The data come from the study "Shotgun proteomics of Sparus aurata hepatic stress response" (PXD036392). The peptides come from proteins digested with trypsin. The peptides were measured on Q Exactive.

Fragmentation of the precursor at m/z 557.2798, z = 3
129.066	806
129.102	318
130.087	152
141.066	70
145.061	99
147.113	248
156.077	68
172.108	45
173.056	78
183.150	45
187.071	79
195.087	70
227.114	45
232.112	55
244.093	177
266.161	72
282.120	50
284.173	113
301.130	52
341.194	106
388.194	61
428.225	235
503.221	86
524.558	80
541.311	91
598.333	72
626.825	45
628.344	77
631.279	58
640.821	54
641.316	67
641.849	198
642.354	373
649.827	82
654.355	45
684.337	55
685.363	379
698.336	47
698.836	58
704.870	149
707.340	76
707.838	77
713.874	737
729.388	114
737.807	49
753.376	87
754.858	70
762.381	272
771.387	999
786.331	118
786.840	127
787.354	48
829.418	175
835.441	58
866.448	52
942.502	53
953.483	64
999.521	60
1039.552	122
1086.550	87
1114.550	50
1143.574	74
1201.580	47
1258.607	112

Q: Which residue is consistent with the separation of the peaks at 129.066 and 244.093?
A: It works out to 115.027, which fits aspartate (D) (residue mass 115.027).

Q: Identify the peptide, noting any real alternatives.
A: GADGSSRPLGSGSISGHK [99%]

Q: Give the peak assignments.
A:
y16++: 771.387
b2: 129.066
y15++: 713.874
y7: 685.363
y1-H2O: 129.102
y16-H2O++: 762.381
y1: 147.113
y4: 428.225
y13++: 641.849
b3: 244.093
y9: 829.418
y1-NH3: 130.087
y15-H2O++: 704.870
y11: 1039.552
y2: 284.173
y3: 341.194
int GS: 145.061
y5: 541.311
int AD: 187.071
int DG: 173.056
y6: 628.344
y12++: 598.333
y2-H2O: 266.161
int GH: 195.087
int GSSR: 388.194
b7: 631.279
y10: 942.502
int SGH: 282.120

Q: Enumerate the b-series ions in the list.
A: b2, b3 and b7.

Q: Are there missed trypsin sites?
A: Missed sites: 0.

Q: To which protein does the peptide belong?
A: TAP binding protein (tapasin), tandem duplicate 1 (tapbp.1, A0A671TGC6), residues 330 to 347.